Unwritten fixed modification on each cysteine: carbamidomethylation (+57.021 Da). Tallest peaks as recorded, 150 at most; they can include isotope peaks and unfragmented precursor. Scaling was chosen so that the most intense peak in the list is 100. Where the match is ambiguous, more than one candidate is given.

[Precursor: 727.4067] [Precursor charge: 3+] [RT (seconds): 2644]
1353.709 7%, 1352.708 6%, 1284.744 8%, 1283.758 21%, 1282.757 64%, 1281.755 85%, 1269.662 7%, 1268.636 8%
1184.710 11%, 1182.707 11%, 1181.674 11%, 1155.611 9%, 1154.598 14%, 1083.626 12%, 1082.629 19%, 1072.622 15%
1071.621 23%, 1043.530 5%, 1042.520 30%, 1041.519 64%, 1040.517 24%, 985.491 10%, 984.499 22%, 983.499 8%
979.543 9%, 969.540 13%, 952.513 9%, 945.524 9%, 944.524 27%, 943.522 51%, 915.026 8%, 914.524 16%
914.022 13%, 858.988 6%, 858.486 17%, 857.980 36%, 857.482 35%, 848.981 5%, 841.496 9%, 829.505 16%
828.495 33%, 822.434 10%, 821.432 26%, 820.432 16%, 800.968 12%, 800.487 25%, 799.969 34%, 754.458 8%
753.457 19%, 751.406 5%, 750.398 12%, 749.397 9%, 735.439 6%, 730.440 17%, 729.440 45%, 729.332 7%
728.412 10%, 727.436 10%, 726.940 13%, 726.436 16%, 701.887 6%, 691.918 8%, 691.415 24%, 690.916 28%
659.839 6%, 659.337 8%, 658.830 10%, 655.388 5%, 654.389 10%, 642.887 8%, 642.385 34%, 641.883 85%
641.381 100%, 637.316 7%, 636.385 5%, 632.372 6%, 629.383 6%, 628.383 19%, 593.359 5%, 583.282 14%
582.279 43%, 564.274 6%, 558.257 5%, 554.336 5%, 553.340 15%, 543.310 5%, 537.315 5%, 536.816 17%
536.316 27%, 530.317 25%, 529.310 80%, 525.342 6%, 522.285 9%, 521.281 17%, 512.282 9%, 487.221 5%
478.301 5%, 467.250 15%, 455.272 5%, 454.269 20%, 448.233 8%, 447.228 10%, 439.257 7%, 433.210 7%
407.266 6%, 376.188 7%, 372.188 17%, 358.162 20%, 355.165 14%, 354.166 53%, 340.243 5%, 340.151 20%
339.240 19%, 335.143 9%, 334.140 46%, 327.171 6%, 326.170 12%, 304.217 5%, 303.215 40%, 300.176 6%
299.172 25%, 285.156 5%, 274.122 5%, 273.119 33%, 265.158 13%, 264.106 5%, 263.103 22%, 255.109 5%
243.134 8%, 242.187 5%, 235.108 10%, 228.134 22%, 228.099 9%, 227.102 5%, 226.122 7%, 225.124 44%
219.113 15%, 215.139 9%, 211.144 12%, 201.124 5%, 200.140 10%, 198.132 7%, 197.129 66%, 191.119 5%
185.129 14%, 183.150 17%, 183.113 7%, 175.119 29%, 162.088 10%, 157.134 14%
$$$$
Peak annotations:
- 175.119: y1
- 183.113: internal VT-H2O
- 183.150: internal PL-CO
- 191.119: internal FA-CO
- 197.129: internal VP
- 198.132: internal VP isotope
- 201.124: internal VT
- 211.144: internal PL
- 215.139: a2
- 219.113: internal FA
- 225.124: b2-H2O
- 227.102: internal PE
- 235.108: internal DF-CO
- 242.187: internal LK
- 243.134: b2
- 263.103: internal DF
- 264.106: internal DF isotope
- 265.158: y4++
- 303.215: y2
- 304.217: y2 isotope
- 326.170: a3
- 334.140: internal DFA
- 335.143: internal DFA isotope
- 339.240: internal PLK
- 340.151: internal E[-18.0106]LD
- 340.243: internal PLK isotope
- 354.166: b3
- 376.188: internal LDF
- 433.210: internal DFAV
- 439.257: a4
- 447.228: internal LDFA
- 454.269: internal PLKD
- 455.272: internal PLKD isotope
- 467.250: b4
- 487.221: internal E[-18.0106]LDF
- 512.282: y4-NH3
- 529.310: y4
- 530.317: y4 isotope
- 536.316: y9++
- 536.816: y9++ isotope
- 537.315: y9++ 2nd isotope
- 582.279: b5
- 583.282: b5 isotope
- 628.383: y5
- 629.383: y5 isotope
- 632.372: y11-H2O++
- 641.381: y11++
- 641.883: y11++ isotope
- 642.385: y11++ 2nd isotope
- 642.887: y11++ 3rd isotope
- 690.916: y12++
- 691.415: y12++ isotope
- 691.918: y12++ 2nd isotope
- 799.969: y14++
- 828.495: y7
- 829.505: y7 isotope
- 857.482: y15++
- 857.980: y15++ isotope
- 858.486: y15++ 2nd isotope
- 858.988: y15++ 3rd isotope
- 914.022: y16++
- 914.524: y16++ isotope
- 915.026: y16++ 2nd isotope
- 943.522: y8
- 944.524: y8 isotope
- 945.524: y8 2nd isotope
- 969.540: y17++
- 1071.621: y9
- 1072.622: y9 isotope
- 1184.710: y10
- 1281.755: y11
- 1282.757: y11 isotope
- 1283.758: y11 2nd isotope
- 1352.708: b12
- 1353.709: b12 isotope
Best match: EIE[-18.0106]LDFAVPLKDVTVPEKR (highly likely)
PTMs: dehydration on E3 | Molecular formula: C100H162N24O30 | Error: +4.3 ppm | Backbone bonds with an ion: 14 of 18 | Precursor neutral mass: 2179.198 Da | Order not shown by the fragments: E1-I2, F6-A7, V13-T14, P16-E17

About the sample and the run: The sample was prepared from Sus scrofa domesticus. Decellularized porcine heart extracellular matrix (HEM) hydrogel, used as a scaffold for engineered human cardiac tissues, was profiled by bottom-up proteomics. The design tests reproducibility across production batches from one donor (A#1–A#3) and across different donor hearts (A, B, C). Sample details: material: decellularized heart extracellular matrix hydrogel. The proteins underwent trypsin digestion. Which instrument and fragmentation? Q Exactive HF and HCD.